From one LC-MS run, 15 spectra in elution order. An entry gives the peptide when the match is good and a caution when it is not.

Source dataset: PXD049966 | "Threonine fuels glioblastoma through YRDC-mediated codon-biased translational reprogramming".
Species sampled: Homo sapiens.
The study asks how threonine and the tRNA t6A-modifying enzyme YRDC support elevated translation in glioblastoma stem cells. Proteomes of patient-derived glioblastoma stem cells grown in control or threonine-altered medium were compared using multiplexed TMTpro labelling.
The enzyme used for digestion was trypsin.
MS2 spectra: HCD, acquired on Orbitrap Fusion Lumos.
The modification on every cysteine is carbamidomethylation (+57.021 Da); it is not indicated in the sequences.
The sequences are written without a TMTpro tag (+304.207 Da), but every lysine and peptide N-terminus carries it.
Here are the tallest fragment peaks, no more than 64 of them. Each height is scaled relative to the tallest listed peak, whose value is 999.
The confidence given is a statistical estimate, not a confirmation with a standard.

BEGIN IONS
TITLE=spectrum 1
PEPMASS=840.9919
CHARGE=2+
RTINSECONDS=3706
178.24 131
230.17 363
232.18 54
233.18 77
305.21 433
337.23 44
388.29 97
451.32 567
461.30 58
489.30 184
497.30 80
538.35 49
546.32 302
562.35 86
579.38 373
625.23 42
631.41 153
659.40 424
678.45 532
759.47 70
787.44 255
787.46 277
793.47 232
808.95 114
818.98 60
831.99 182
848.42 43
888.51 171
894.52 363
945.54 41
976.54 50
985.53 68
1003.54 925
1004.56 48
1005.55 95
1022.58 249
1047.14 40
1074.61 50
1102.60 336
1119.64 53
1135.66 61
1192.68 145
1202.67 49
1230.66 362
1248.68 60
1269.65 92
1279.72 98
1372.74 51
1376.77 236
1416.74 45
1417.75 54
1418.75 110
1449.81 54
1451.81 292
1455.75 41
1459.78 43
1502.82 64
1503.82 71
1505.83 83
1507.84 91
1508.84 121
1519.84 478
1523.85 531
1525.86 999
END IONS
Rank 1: PSGLQTDVQK (0.99)
Annotated peaks: intact tag at 305.21, y1 at 451.32, a2 at 461.30, b2 at 489.30, b3 at 546.32, y2-NH3 at 562.35, y2 at 579.38, a4 at 631.41, b4 at 659.40, y3 at 678.45, a5 at 759.47, b5 at 787.46, y4 at 793.47, precursor-H2O++ at 831.99, b6 at 888.51, y5 at 894.52, b7-H2O at 985.53, b7 at 1003.54, y6-NH3 at 1005.55, y6 at 1022.58, a8 at 1074.61, b8 at 1102.60, y7 at 1135.66, y8 at 1192.68, a9 at 1202.67, b9 at 1230.66, y9 at 1279.72

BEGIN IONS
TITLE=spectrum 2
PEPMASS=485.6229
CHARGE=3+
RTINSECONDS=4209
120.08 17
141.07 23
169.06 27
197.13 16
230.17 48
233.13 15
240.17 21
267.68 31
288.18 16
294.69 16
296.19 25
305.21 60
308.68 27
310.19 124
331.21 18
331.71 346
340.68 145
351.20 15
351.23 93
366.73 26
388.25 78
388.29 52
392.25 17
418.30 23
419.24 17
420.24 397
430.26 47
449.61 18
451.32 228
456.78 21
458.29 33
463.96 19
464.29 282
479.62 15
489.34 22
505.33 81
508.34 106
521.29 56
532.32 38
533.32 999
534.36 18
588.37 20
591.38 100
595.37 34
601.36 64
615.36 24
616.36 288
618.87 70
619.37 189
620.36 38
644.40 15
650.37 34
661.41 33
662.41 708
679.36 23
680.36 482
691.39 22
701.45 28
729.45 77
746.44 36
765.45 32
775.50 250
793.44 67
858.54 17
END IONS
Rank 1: DIM[+15.9949]LAT[-18.0106]GK (0.90)
Annotated peaks: T[-18.0106]G internal at 141.07, y3++ at 296.19, intact tag at 305.21, y4++ at 331.71, y5++ at 388.25, a1 at 392.25, b1 at 420.24, y1 at 451.32, precursor-CH4SO+++ at 464.29, precursor-H2O+++ at 479.62, a2 at 505.33, y2 at 508.34, b2 at 533.32, y3 at 591.38, b3-CH4SO at 616.36, y4-H2O at 644.40, y4 at 662.41, b3 at 680.36, b4-CH4SO at 729.45, a4 at 765.45, y5 at 775.50, b4 at 793.44, y6-CH4SO at 858.54

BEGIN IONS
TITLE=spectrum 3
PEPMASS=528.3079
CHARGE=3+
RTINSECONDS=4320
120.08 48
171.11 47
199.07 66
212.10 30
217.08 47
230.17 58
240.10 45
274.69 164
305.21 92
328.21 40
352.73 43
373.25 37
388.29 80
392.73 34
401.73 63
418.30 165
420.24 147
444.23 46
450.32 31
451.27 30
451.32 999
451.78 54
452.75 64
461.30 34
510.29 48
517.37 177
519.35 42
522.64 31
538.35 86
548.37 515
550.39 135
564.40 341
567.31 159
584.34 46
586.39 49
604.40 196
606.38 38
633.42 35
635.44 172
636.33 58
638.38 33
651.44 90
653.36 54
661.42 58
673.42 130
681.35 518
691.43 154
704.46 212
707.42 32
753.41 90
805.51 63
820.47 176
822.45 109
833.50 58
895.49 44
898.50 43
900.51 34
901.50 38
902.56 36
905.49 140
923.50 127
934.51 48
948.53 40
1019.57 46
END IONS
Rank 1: DFNPTAT[-18.0106]VK (0.45); else DFNPT[-18.0106]ATVK (0.30)
The doubt is over which residue is modified.
Annotated peaks under the best match: Imm-F at 120.08, intact tag at 305.21, y4++ at 352.73, b1 at 420.24, y1 at 451.32, y6++ at 451.78, precursor-NH3+++ at 522.64, y2 at 550.39, b2 at 567.31, y3 at 633.42, a3 at 653.36, b3 at 681.35, y4 at 704.46, y5 at 805.51, y6 at 902.56

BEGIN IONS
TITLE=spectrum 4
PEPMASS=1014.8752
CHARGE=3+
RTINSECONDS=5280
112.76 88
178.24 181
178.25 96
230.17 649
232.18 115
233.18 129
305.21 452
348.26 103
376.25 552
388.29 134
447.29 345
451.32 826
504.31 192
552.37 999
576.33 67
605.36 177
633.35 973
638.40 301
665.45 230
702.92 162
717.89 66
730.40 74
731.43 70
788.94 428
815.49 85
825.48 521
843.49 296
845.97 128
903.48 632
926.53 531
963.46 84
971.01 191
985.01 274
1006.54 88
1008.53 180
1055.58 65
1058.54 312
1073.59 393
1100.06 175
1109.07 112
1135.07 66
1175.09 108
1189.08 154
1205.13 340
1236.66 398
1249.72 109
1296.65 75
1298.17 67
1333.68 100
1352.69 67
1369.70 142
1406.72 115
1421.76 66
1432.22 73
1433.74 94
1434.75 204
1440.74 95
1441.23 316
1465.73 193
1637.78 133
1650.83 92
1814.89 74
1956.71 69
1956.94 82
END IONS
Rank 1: AAGEPIKEGDNDYFTCITK picked at isotope +1 (0.99)
Annotated peaks: intact tag at 305.21, a1 at 348.26, b1 at 376.25, b2 at 447.29, y1 at 451.32, b3 at 504.31, y2 at 552.37, a4 at 605.36, b4 at 633.35, b7++ at 638.40, y3 at 665.45, b8++ at 702.92, b5 at 730.40, b9++ at 731.43, b10++ at 788.94, a6 at 815.49, y4 at 825.48, b6 at 843.49, b11++ at 845.97, b12++ at 903.48, y5 at 926.53, b13++ at 985.01, precursor-H2O+++ at 1008.53, y6-H2O at 1055.58, b14++ at 1058.54, y6 at 1073.59, y13++ at 1100.06, b15++ at 1109.07, b16++ at 1189.08, y15++ at 1205.13, y7 at 1236.66, y17++ at 1298.17, y18++ at 1333.68, y9 at 1465.73, y11 at 1637.78

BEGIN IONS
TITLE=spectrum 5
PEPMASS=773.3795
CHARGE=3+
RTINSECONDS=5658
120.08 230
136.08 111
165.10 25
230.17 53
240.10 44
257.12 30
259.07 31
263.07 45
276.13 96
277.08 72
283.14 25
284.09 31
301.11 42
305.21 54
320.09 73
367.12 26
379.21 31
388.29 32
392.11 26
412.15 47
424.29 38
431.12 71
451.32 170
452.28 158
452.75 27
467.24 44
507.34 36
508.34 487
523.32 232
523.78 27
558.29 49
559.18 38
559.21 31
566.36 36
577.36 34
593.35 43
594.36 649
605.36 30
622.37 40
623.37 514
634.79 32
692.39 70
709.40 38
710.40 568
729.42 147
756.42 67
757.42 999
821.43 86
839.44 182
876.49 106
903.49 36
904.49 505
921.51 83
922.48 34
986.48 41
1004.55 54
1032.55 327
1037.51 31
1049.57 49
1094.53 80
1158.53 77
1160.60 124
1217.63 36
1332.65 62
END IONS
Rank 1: FAAYFQQGDM[+15.9949]ESN[+0.9840]GK (0.99)
Annotated peaks: Imm-F at 120.08, Imm-Y at 136.08, QQ internal at 257.12, M[+15.9949]E-H2O internal at 259.07, DM[+15.9949] internal at 263.07, FQ internal at 276.13, M[+15.9949]E internal at 277.08, QGD internal at 301.11, intact tag at 305.21, GDM[+15.9949] internal at 320.09, DM[+15.9949]E internal at 392.11, a1 at 424.29, y1 at 451.32, b1 at 452.28, y2 at 508.34, b2 at 523.32, a3 at 566.36, b3 at 594.36, y3-H2O at 605.36, y3 at 623.37, y9-H2O++ at 634.79, y4-H2O at 692.39, y4 at 710.40, a4 at 729.42, b4 at 757.42, y5-H2O at 821.43, y5 at 839.44, a5 at 876.49, b5 at 904.49, y6-CH4SO at 922.48, y6 at 986.48, a6 at 1004.55, b6 at 1032.55, y7-CH4SO at 1037.51, y8-CH4SO at 1094.53, y8 at 1158.53, b7 at 1160.60, b8 at 1217.63, b9 at 1332.65

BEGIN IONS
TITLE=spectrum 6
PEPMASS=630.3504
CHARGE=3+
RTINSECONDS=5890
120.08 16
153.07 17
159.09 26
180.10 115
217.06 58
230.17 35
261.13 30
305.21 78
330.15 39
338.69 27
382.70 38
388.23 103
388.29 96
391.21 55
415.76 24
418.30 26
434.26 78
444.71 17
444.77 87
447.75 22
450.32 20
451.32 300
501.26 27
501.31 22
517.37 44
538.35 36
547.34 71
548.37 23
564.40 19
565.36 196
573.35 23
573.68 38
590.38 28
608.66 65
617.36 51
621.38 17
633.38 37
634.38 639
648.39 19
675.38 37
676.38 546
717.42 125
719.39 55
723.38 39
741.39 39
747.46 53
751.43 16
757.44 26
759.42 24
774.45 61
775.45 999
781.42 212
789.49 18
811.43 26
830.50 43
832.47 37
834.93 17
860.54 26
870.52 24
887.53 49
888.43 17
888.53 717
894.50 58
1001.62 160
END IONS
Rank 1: ELEVLLM[+31.9898]CNK (0.90)
Annotated peaks: intact tag at 305.21, b1 at 434.26, y4++ at 444.71, y1 at 451.32, y5++ at 501.26, b2 at 547.34, y2 at 565.36, a3 at 648.39, b3 at 676.38, y9-H2O++ at 719.39, a4 at 747.46, b4-H2O at 757.44, b4 at 775.45, a5 at 860.54, b5-H2O at 870.52, y4 at 888.43, b5 at 888.53, b6 at 1001.62

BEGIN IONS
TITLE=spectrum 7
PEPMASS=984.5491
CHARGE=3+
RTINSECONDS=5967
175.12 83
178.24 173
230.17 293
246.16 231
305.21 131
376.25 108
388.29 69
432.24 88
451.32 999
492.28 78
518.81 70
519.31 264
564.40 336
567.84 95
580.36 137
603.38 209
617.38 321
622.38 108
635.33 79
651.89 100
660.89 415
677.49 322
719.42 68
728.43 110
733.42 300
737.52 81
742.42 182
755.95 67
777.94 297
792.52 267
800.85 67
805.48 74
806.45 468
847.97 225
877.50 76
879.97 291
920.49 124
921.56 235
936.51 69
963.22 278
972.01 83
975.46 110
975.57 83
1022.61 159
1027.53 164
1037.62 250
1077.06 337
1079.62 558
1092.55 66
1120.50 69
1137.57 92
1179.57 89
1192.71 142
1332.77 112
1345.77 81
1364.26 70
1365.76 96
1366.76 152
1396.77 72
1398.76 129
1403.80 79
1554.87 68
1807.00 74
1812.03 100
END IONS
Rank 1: KGENPVSYAGM[+15.9949]LGTEDLLK picked at isotope +1 (0.99)
Annotated peaks: intact tag at 305.21, y1 at 451.32, b4++ at 519.31, y2 at 564.40, b5++ at 567.84, b6++ at 617.38, b7-H2O++ at 651.89, b7++ at 660.89, y3 at 677.49, b8-H2O++ at 733.42, b1 at 737.52, b8++ at 742.42, b9++ at 777.94, y4 at 792.52, b10++ at 806.45, b11++ at 879.97, y5 at 921.56, b12++ at 936.51, y6 at 1022.61, b4 at 1037.62, y7 at 1079.62, b16++ at 1137.57, y8 at 1192.71, y10-CH4SO at 1332.77, y10 at 1396.77, y11-CH4SO at 1403.80, b9 at 1554.87

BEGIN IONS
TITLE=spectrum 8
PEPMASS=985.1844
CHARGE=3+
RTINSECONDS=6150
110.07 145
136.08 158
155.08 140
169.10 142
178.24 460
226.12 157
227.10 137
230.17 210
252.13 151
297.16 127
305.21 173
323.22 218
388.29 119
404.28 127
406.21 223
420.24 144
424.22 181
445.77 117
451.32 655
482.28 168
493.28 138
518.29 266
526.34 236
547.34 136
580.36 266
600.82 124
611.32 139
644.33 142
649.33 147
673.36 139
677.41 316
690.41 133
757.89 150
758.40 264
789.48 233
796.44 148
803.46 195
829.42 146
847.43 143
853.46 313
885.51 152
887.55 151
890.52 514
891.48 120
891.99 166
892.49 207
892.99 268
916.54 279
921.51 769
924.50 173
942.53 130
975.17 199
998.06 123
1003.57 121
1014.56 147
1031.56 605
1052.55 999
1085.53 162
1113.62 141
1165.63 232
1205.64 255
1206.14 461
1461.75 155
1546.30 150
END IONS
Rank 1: TLGNVTYM[+15.9949]SQVLIQCAGSEEK picked at isotope +1 (0.90)
Annotated peaks: Imm-Y at 136.08, intact tag at 305.21, y1 at 451.32, y2 at 580.36, b4 at 690.41, b5 at 789.48, y4 at 796.44, y5 at 853.46, b6 at 890.52, y6 at 924.50

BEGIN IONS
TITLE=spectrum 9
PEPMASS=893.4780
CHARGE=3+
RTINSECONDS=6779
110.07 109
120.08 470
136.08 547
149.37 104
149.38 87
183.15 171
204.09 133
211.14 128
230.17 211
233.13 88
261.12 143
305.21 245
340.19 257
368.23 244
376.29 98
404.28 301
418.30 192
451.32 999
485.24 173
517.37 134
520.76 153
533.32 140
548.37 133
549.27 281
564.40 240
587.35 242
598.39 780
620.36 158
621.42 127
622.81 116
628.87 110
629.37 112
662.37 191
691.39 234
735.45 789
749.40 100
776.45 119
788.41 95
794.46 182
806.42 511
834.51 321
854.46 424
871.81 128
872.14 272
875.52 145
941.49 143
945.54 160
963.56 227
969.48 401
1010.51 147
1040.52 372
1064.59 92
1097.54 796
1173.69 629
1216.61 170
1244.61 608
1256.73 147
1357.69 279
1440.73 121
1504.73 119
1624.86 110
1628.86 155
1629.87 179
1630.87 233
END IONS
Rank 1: VEESGYAGFIM[+15.9949]PIEVHFK picked at isotope +1 (0.99)
Annotated peaks: Imm-H at 110.07, Imm-F at 120.08, Imm-Y at 136.08, PI-CO internal at 183.15, PI internal at 211.14, intact tag at 305.21, PIE internal at 340.19, y3++ at 368.23, a1 at 376.29, b1 at 404.28, y1 at 451.32, b2 at 533.32, y7++ at 587.35, y2 at 598.39, b3 at 662.37, y3 at 735.45, b4 at 749.40, b5-H2O at 788.41, b5 at 806.42, y4 at 834.51, precursor-CH4SO+++ at 871.81, precursor-CH4SO+++ iso1 at 872.14, a6 at 941.49, y5 at 963.56, b6 at 969.48, b7 at 1040.52, b8 at 1097.54, y7 at 1173.69, a9 at 1216.61, b9 at 1244.61, y8-CH4SO at 1256.73, b10 at 1357.69, b11-CH4SO at 1440.73, b11 at 1504.73

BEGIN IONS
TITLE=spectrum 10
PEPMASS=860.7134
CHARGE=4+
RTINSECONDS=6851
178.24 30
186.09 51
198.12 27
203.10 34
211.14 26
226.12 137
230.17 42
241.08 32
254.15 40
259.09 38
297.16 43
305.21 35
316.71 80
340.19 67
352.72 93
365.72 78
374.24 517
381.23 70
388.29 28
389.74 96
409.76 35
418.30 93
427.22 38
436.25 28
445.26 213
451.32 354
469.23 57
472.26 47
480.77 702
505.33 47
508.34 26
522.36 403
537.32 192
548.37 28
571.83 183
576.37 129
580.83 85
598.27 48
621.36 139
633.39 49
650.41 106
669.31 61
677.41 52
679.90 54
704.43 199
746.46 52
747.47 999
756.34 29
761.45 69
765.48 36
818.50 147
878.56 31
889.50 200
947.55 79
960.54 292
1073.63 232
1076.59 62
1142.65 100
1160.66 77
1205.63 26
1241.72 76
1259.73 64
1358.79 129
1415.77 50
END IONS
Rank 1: LSAQGQAISVVGSLSSM[+15.9949]SPLEEEAPQAK picked at isotope +1 (0.99)
Annotated peaks: QG internal at 186.09, PQ-CO internal at 198.12, PL internal at 211.14, PQ internal at 226.12, EE-H2O internal at 241.08, EE internal at 259.09, APQ internal at 297.16, intact tag at 305.21, PLE internal at 340.19, y4-NH3++ at 365.72, y4++ at 374.24, y5++ at 409.76, b1 at 418.30, SPLE internal at 427.22, y1 at 451.32, PLEE internal at 469.23, b2 at 505.33, y2 at 522.36, a3 at 548.37, b3 at 576.37, PLEEE internal at 598.27, y3-NH3 at 633.39, y3 at 650.41, PLEEEA internal at 669.31, b4 at 704.43, y4 at 747.47, b5 at 761.45, y5 at 818.50, b6 at 889.50, y6 at 947.55, b7 at 960.54, b8 at 1073.63, y7 at 1076.59, b9-H2O at 1142.65, b9 at 1160.66, y8 at 1205.63, b10-H2O at 1241.72, b10 at 1259.73, b11 at 1358.79, y10 at 1415.77

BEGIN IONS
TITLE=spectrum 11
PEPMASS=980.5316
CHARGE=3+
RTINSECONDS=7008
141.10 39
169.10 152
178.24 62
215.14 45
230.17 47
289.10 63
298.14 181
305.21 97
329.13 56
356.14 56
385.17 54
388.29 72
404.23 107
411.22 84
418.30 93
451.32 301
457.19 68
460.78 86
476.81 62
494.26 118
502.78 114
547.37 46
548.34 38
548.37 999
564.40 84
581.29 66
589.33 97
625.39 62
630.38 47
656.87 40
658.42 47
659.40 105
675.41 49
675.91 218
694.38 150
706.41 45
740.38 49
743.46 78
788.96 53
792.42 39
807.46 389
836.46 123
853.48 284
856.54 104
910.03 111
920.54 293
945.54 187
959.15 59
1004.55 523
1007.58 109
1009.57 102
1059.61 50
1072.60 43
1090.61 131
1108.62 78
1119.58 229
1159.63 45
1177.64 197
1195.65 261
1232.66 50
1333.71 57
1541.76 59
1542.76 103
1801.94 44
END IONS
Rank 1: M[+15.9949]ELILSTSPAELTLDPACQPK picked at isotope +1 (0.99)
Annotated peaks: PA-CO internal at 141.10, PA internal at 169.10, LT internal at 215.14, CQ internal at 289.10, PAE internal at 298.14, intact tag at 305.21, PAC internal at 329.13, SPAE internal at 385.17, PAEL internal at 411.22, y1 at 451.32, PACQ internal at 457.19, y6-NH3++ at 494.26, y6++ at 502.78, y2 at 548.37, b2 at 581.29, b3-CH4SO at 630.38, y3-H2O at 658.42, y3-NH3 at 659.40, b3 at 694.38, b4-CH4SO at 743.46, b4 at 807.46, y4 at 836.46, b5-CH4SO at 856.54, b5 at 920.54, y6 at 1004.55, b6 at 1007.58, b7-H2O at 1090.61, b7 at 1108.62, y7 at 1119.58, b8-H2O at 1177.64, b8 at 1195.65, y8 at 1232.66, y9 at 1333.71

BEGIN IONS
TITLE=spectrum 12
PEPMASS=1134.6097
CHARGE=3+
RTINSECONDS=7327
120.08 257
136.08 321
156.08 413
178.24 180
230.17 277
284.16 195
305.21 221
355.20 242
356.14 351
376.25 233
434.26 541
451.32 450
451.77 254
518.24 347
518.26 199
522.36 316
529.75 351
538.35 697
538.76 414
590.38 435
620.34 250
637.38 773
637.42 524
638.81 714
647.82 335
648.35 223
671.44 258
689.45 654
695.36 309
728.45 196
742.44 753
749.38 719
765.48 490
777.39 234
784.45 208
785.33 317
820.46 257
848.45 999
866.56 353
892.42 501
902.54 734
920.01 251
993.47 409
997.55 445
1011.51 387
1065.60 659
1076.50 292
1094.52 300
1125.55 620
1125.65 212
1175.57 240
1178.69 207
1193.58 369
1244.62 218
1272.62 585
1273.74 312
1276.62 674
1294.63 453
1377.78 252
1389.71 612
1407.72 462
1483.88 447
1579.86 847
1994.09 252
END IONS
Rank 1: EVDEDTTVTIPSAVYVAQLYHQVSK picked at isotope +1 (0.99)
Annotated peaks: Imm-Y at 136.08, intact tag at 305.21, PSAV internal at 355.20, b1 at 434.26, y1 at 451.32, y5++ at 451.77, PSAVY internal at 518.26, y2 at 538.35, y3 at 637.42, b3 at 648.35, y4 at 765.48, b4 at 777.39, y11++ at 820.46, b5 at 892.42, y5 at 902.54, b6 at 993.47, y15++ at 997.55, y6 at 1065.60, b7-H2O at 1076.50, b7 at 1094.52, b8-H2O at 1175.57, y7 at 1178.69, b8 at 1193.58, b9-H2O at 1276.62, b9 at 1294.63, y9 at 1377.78, b10-H2O at 1389.71, b10 at 1407.72, y15 at 1994.09

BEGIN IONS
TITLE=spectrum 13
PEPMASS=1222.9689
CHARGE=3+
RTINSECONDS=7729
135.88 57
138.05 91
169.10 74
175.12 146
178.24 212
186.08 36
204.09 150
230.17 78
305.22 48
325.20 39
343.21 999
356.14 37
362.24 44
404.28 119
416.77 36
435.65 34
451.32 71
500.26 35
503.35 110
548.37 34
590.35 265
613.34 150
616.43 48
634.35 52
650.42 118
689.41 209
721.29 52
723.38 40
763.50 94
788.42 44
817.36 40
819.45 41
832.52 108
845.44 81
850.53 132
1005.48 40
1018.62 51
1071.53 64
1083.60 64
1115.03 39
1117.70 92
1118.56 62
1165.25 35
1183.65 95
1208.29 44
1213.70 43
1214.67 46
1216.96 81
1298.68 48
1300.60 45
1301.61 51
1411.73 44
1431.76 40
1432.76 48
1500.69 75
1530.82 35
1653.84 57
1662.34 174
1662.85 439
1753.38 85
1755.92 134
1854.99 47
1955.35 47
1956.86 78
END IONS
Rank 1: GTGGGPGGPEGGDAEGPITALTFLYLPRPPADPAR picked at isotope +1 (0.90)
Annotated peaks: y1 at 175.12, intact tag at 305.22, y3-H2O at 325.20, y3 at 343.21, b1 at 362.24, b5 at 634.35, y7 at 723.38, b7 at 788.42, b8 at 845.44, b10 at 1071.53, y20++ at 1083.60, y22++ at 1183.65, precursor-NH3+++ at 1216.96, b13 at 1300.60, b13 iso1 at 1301.61, b15 at 1500.69, b32-NH3++ at 1653.84, b32++ at 1662.34, b32++ iso1 at 1662.85

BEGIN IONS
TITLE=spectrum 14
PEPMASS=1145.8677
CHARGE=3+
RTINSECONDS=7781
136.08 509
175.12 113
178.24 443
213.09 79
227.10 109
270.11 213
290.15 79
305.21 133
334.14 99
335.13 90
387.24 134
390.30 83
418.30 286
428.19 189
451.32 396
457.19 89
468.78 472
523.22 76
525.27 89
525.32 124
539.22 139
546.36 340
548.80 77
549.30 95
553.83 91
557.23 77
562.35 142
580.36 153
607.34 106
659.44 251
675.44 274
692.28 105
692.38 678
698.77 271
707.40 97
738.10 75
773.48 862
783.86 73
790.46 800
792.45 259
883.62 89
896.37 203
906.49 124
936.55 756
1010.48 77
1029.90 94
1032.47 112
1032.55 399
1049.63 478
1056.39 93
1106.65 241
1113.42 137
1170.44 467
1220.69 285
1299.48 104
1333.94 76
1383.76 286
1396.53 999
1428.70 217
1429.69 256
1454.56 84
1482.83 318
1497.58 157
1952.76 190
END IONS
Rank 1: LQLNYLGNYVPN[+0.9840]GWTPEGGCGFCNQDR picked at isotope +1 (0.90)
Annotated peaks: Imm-Y at 136.08, y1 at 175.12, PN[+0.9840] internal at 213.09, PE internal at 227.10, PN[+0.9840]G internal at 270.11, y2 at 290.15, intact tag at 305.21, GNY internal at 335.13, a1 at 390.30, b1 at 418.30, b2 at 546.36, PN[+0.9840]GWT internal at 557.23, b3 at 659.44, y5 at 692.28, y12++ at 698.77, b4 at 773.48, y7 at 896.37, b5 at 936.55, b6 at 1049.63, y8 at 1056.39, b7 at 1106.65, y9 at 1113.42, y10 at 1170.44, b8 at 1220.69, y11 at 1299.48, b9 at 1383.76, y12 at 1396.53, b10 at 1482.83, y13 at 1497.58, y17 at 1952.76

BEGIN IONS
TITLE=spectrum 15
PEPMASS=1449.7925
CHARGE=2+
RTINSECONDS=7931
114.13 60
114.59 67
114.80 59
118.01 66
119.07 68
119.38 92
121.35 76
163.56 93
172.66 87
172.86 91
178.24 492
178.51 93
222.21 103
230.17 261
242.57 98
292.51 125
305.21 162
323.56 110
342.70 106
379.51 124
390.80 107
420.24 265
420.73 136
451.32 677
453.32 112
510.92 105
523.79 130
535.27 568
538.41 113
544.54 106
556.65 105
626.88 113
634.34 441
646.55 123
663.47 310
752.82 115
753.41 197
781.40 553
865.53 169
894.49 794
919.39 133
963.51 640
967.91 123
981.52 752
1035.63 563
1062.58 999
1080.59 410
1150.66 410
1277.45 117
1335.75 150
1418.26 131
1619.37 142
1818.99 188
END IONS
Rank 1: DDVFLSVPCILGQN[+0.9840]GISDLVK (0.99)
Annotated peaks: intact tag at 305.21, b1 at 420.24, y1 at 451.32, b2 at 535.27, b3 at 634.34, y3 at 663.47, a4 at 753.41, b4 at 781.40, y5 at 865.53, b5 at 894.49, b6-H2O at 963.51, b6 at 981.52, y7 at 1035.63, b7-H2O at 1062.58, b7 at 1080.59, y8 at 1150.66, y10 at 1335.75, y14 at 1818.99